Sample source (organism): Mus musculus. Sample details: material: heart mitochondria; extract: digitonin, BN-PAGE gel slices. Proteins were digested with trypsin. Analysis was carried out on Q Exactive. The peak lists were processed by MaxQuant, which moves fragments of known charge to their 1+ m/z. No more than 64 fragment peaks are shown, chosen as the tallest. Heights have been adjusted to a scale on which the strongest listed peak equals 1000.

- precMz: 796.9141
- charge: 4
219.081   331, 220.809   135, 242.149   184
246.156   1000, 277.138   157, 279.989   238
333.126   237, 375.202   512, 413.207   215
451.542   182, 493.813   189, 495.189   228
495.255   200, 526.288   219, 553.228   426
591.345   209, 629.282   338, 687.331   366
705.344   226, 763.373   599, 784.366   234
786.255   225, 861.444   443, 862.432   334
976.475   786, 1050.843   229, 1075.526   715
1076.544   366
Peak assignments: y2 +AR = 246.16, y3 +E = 375.20, y8 = 861.44, y9 +D = 976.48, y10 +V = 1075.53, y14(3+) = 526.29, b2 +M[+15.9949]A = 219.08, b3 +N = 333.13, int. LQ = 242.15, int. PVTD = 413.21
Hits:
  M[+15.9949]ANQFALYKPVTDLFLQLVDSGKVDEAR - 0.90
Formula: C143H226N36O44S | Mass error: -0.0 ppm | Cleavages seen: 8 of 27 | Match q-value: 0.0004 | Source protein: Leucine-rich PPR motif-containing protein, mitochondrial (Lrpprc, Q6PB66) | Neutral mass: 3183.627 Da